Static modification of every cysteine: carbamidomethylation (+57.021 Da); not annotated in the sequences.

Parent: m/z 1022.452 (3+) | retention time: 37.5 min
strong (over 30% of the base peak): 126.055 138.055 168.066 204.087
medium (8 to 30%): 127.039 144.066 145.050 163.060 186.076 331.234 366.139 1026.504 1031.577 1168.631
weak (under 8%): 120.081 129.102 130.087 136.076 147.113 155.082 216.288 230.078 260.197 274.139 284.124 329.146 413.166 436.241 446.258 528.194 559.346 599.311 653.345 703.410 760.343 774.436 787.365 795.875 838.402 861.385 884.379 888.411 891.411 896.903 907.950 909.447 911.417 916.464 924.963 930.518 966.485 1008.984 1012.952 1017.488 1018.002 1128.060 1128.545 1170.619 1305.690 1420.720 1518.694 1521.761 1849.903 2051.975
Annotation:
138.055,ox HexNAc fragment
204.087,ox HexNAc
168.066,ox HexNAc-2H2O
186.076,ox HexNAc-H2O
1026.504,Y1^2+
331.234,y3
1168.631,y12
366.139,ox HexHexNAc
1031.577,y11
144.066,ox HexNAc fragment
924.963,Y0^2+
774.436,y8
129.102,y1-18
446.258,y4
147.113,y1
1305.690,y13
260.197,y2
329.146,b3
930.518,y10
230.078,b2
653.345,y13^2+
2051.975,Y1
130.087,y1-17
559.346,y5
413.166,b4-17
528.194,ox Hex2HexNAc
1518.694,b15
Best match: DN(+1216.42)VTNHHTGVAGSLDAIK (confidence 0.90)
Formula: C123H201N27O63; Calculated mass: 3064.3355 Da; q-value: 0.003

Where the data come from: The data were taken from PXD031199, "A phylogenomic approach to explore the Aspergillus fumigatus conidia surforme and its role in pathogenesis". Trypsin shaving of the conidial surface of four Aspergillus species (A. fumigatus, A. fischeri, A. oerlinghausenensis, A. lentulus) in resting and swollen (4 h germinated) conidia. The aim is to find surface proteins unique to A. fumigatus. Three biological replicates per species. Experimental condition: material: conidial surface peptides (trypsin shaving); medium: potato dextrose agar. Digestion: trypsin. The measurements were made on Q Exactive HF.